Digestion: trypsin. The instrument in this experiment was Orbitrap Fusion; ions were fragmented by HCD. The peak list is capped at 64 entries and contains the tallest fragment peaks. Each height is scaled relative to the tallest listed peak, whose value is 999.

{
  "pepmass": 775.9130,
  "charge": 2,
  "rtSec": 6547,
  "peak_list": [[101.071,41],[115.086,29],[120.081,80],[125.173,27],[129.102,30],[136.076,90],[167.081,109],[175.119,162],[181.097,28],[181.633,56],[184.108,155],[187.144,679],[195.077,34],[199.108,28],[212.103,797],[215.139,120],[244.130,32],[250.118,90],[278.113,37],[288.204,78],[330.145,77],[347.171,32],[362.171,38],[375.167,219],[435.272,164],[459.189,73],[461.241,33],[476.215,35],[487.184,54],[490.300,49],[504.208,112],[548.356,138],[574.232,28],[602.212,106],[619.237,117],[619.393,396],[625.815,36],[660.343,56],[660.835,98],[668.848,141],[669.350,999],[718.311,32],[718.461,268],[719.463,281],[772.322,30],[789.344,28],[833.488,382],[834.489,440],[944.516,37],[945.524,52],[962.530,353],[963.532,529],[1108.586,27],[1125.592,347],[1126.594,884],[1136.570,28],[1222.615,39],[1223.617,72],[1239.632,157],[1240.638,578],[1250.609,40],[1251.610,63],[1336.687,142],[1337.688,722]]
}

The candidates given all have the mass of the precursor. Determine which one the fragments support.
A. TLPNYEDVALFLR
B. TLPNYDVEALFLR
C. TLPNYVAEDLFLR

A, that is, TLPNYEDVALFLR. The counts of b and y ions that match are 13 for A, 11 for B and 10 for C.

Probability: 99%
Peak labels:
120.081	immonium F
136.076	immonium Y
175.119	y1
187.144	a2
215.139	b2
288.204	y2
375.167	PNY internal
435.272	y3
504.208	PNYE internal
548.356	y4
619.237	PNYED internal
619.393	y5
668.848	y11^2+
718.461	y6
833.488	y7
944.516	y8-H2O
962.530	y8
1125.592	y9
1222.615	y10-NH3
1239.632	y10
1336.687	y11